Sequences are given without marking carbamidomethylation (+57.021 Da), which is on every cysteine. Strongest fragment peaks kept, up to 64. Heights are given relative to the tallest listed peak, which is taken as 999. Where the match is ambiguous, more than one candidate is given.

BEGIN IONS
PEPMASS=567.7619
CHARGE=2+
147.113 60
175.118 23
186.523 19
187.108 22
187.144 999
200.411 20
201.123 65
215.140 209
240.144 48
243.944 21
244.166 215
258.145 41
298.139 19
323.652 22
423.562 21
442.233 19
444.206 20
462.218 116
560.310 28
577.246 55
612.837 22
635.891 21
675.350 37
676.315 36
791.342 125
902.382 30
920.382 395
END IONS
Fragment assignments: y1 147.113, y4 462.218, y5 577.246, y6 676.315, y7 791.342, y8 920.382, b2 215.140, y2-18 258.145, y4-18 444.206, y8-18 902.382, a2 187.144
Suggested sequence: TLEDVDGEEK - very high, 99%
Calculated mass: 1133.5088 Da; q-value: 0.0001; Source protein: Protein mel-28 (mel-28, Q18508); Protein positions: 307-316; Species: Caenorhabditis elegans; Order not fixed by the main ion series: T1-L2, G7-E9

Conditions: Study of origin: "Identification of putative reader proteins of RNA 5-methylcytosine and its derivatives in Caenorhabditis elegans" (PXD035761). Sample species: Caenorhabditis elegans. Sample details: material: whole worm lysate, RNA bait pulldown; time: gravid adult; medium: NGM plates with E. coli HB101. Proteins were proteolysed with trypsin. Note that the instrument was Q Exactive. Where isotope peaks gave a fragment's charge, it was converted to its singly charged m/z.